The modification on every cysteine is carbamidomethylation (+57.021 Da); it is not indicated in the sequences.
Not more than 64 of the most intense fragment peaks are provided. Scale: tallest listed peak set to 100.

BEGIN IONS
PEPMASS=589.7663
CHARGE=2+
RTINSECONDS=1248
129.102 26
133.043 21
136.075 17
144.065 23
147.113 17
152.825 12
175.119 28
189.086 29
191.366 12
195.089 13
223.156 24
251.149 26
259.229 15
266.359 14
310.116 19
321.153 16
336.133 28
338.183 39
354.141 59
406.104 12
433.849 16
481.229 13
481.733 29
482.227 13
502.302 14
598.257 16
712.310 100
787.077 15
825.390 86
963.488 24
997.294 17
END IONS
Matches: {"DTHINMEYR": "very strong"}
PTMs: none; Elemental formula: C49H75N15O17S; Monoisotopic mass: 1177.5186 Da; Precursor mass error: -0.5 ppm
Fragment ions:
b(6)	712.310
y(6)	825.390
b(3)	354.141
y(2)	338.183
y(7)^2	481.733
a(2)	189.086
b(3)-18	336.133
y(1)	175.119
int(HI)	251.149
int(HI-28)	223.156
imm(Y)	136.075
y(2)-17	321.153

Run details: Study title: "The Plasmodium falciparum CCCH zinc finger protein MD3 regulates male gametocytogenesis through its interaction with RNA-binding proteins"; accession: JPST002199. The sample: organism: Plasmodium falciparum. Protease for the digest: trypsin. MS/MS fragmentation: HCD.